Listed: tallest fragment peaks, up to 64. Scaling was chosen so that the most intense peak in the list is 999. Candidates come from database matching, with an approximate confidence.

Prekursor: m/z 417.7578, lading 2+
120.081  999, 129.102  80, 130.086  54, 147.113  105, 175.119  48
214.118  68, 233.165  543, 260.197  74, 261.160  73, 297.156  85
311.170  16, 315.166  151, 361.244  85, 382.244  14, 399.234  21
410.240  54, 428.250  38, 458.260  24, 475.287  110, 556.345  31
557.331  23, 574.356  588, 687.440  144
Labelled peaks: 120.081 (Imm-F); 129.102 (y1-H2O); 130.086 (y1-NH3); 147.113 (y1); 214.118 (VN internal); 233.165 (a2); 260.197 (y2); 261.160 (b2); 297.156 (VNT-H2O internal); 315.166 (VNT internal); 361.244 (y3); 428.250 (IVNT internal); 458.260 (y4-NH3); 475.287 (y4); 556.345 (y5-H2O); 557.331 (y5-NH3); 574.356 (y5); 687.440 (y6)
Best candidate: FIVNTLK (confidence 0.99)
Modifications: none | Elemental formula: C40H67N9O10 | Calculated mass: 833.5011 Da | Bond coverage: 6 of 6

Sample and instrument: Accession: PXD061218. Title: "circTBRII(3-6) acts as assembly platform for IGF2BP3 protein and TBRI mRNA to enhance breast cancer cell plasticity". Organism: Homo sapiens. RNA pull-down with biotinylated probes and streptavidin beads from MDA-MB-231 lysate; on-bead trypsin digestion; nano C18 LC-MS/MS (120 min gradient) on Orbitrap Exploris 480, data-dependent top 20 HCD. Conditions of this sample: strain: MDA-MB-231; material: cell lysate; extract: RNA pull-down with biotinylated antisense probe, on-bead tryptic digest. The protease used was trypsin. Acquisition: HCD on Orbitrap Exploris 480.